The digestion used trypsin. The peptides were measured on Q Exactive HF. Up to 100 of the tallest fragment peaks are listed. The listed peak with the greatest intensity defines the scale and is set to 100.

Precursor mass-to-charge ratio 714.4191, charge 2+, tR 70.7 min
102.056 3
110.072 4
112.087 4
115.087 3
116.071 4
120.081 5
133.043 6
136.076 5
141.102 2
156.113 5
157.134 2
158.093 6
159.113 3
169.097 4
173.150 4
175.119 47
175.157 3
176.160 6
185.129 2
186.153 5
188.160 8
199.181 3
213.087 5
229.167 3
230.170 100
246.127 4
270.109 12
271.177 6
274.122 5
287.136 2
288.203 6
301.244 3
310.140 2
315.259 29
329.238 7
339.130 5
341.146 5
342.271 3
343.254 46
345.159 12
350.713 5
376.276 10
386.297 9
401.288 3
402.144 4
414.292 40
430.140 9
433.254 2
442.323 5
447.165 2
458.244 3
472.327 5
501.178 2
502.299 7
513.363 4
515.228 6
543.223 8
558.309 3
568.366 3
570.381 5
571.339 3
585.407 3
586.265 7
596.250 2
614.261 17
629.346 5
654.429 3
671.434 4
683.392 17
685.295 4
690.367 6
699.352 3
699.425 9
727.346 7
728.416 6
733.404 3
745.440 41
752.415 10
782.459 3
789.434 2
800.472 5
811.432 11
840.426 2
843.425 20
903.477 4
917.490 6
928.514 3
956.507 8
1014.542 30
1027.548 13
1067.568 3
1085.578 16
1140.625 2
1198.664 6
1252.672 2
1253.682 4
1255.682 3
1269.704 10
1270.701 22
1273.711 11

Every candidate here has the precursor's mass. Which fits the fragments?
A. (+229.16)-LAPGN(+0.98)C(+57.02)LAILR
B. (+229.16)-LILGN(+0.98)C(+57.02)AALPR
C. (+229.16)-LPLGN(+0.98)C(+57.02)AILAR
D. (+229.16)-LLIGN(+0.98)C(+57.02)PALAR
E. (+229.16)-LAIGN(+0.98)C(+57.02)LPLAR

Option A. Series b and y, matched ions: 17 for A, 3 for B, 5 for C, 3 for D and 6 for E.

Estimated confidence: 99%
Fragment annotation: tag ion = 230.170; y1 = 175.119; b1 = 343.254; y6 = 745.440; b2 = 414.292; y9 = 1014.542; a1 = 315.259; b6 = 843.425; b5 = 683.392; internal PGN(+0.98)C(+57.02)LA = 614.261; y10 = 1085.578; b8 = 1027.548; internal PGN(+0.98) = 270.109; internal C(+57.02)LA = 345.159; internal PGN(+0.98)C(+57.02) = 430.140; a2 = 386.297; internal PGN(+0.98)C(+57.02)L = 543.223; b7 = 956.507; y1-NH3 = 158.093; y2-NH3 = 271.177; imm. C(cam) = 133.043; y2 = 288.203; y6-NH3 = 728.416; y8 = 917.490; internal APGN(+0.98) = 341.146; internal C(+57.02)L = 274.122; y4 = 472.327; internal C(+57.02)L-CO = 246.127; imm. R-NH3 = 112.087; internal AP = 169.097; y5 = 585.407; internal C(+57.02)LAI = 458.244; y3 = 401.288; b4 = 568.366; a7 = 928.514; internal LA-CO = 157.134; internal LA = 185.129; b9 = 1140.625; internal AP-CO = 141.102